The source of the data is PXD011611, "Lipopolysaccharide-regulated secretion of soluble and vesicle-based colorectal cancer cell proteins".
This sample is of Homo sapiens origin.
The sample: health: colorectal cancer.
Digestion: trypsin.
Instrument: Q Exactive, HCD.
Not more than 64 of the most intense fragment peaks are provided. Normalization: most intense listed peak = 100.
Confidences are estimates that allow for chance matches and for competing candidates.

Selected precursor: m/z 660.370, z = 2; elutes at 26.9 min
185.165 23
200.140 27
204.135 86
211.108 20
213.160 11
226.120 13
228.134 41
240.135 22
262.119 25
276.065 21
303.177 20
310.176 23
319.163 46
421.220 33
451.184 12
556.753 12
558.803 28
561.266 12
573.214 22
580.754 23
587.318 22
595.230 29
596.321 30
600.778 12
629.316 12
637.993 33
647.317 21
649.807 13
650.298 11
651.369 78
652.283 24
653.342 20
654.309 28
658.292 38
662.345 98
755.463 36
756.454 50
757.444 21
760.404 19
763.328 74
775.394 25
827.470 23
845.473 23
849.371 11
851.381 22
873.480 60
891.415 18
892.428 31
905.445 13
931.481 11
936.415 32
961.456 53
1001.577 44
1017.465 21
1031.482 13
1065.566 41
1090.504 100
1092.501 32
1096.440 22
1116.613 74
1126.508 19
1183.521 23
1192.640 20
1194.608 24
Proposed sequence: TYRPELIKDGK (almost certain)
PTMs: none
Chemical formula: C59H98N16O18
Monoisotopic mass: 1318.7245 Da
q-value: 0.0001
Protein: D-aminoacyl-tRNA deacylase 1 (DTD1, Q8TEA8)
Taxon: Homo sapiens
Order taken from the database: T1-R3, P4-E5
Identified fragments:
  204.135 y2 +GK
  319.163 y3 +D
  421.220 b3 +TYR
  647.317 b5 +PE
  760.404 b6 +L
  873.480 b7 +I
  1001.577 b8 +K
  1116.613 b9 +D
  558.803 b9^2
  587.318 b10^2 +G
  629.316 b5-H2O
  651.369 parent-H2O^2